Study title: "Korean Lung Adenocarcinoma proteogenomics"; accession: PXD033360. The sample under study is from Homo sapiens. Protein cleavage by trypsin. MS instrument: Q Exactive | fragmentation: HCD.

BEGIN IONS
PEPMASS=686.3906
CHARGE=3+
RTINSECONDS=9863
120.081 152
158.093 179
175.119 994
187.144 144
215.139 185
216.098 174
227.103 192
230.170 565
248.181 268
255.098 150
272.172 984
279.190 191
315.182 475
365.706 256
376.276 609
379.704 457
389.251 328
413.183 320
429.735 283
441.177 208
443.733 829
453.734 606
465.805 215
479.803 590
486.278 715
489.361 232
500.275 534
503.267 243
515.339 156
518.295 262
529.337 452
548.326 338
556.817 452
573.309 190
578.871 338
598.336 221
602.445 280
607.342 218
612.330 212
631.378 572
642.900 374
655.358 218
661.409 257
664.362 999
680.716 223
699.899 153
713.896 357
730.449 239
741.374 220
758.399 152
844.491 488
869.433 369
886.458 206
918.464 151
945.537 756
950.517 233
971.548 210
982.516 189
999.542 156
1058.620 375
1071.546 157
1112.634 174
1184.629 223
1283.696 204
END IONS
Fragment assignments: {"y(1)": 175.119, "y(3)": 389.251, "y(4)": 518.295, "y(5)": 631.378, "y(6)": 730.449, "y(7)": 844.491, "y(8)": 945.537, "y(9)": 1058.620, "b(3)(2+)": 315.182, "b(4)": 758.399, "b(4)(2+)": 379.704, "b(5)": 886.458, "b(5)(2+)": 443.733, "b(6)": 999.542, "b(6)(2+)": 500.275, "b(7)": 1112.634, "b(7)(2+)": 556.817, "b(8)(2+)": 607.342, "b(9)(2+)": 664.362, "b(10)(2+)": 713.896, "y(1)-NH3": 158.093, "b(3)-NH3": 612.330, "b(4)-NH3": 741.374, "b(5)-NH3": 869.433, "b(6)-NH3": 982.516, "b(8)-H2O(2+)": 598.336, "b(9)-H2O(2+)": 655.358, "a(6)": 971.548, "p-NH3(3+)": 680.716, "internal-LT-CO": 187.144, "internal-LT": 215.139, "internal-TN": 216.098, "intact tag": 230.170}
Peptide call: (tmt)-QRDEQLLTNVLETLR
Match confidence: 98%
Modified residues: a TMT 6/10/11-plex tag on the N-terminus
Molecular formula: C85[13C]4H154N25[15N]O29
Theoretical neutral mass: 2056.1480 Da
Mass error: +1.0 ppm
Backbone bonds with an ion: 11 of 14
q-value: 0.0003
Species: Homo sapiens
Neutral mass: 2056.150 Da
Order taken from the database: Q1-D3, T13-L14